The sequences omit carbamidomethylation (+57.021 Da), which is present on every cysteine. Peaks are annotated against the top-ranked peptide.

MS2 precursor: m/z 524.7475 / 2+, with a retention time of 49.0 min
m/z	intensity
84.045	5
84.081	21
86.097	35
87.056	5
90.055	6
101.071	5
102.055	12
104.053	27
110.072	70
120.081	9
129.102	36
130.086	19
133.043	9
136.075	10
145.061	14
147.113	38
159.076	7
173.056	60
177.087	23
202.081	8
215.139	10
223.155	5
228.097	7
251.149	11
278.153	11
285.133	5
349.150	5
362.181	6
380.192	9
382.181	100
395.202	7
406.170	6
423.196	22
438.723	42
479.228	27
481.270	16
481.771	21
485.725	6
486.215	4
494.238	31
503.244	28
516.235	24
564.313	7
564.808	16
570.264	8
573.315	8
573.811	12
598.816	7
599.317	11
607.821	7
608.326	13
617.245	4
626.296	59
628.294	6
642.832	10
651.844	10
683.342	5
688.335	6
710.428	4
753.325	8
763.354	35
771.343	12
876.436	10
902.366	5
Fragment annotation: 147.113 -> y1 +K, 278.153 -> y2 +M, 479.228 -> y4 +SN, 626.296 -> y5 +F, 763.354 -> y6 +H, 382.181 -> y6^2+, 876.436 -> y7 +L, 438.723 -> y7^2+, 173.056 -> b1 +[+43.0058]-E, 423.196 -> b3 +LH, 570.264 -> b4 +F, 771.343 -> b6 +SN, 129.102 -> y1-H2O, 130.086 -> y1-NH3, 753.325 -> b6-H2O, 145.061 -> a1, 395.202 -> a3, 516.235 -> precursor-NH3^2+, 202.081 -> internal SN, 223.155 -> internal LH-CO, 251.149 -> internal LH, 285.133 -> internal HF, 349.150 -> internal FSN, 84.045 -> imm. E-H2O, 84.081 -> imm. K-NH3, 86.097 -> imm. L/I, 87.056 -> imm. N, 102.055 -> imm. E, 104.053 -> imm. M, 110.072 -> imm. H, 120.081 -> imm. F
Best candidate: [+43.0058]-ELHFSNMK - 0.99
Elemental formula: C45H69N13O14S | Share of listed intensity explained: 69% | Bond coverage: 6 of 7 | Protein match: Pleckstrin homology-like domain family A member 1 (PHLDA1, Q8WV24) | Residues: 231-238 | Neutral mass: 1047.480 Da

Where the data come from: The origin of the sample is Homo sapiens. Digestion enzyme: trypsin. The peptide ions were fragmented by HCD.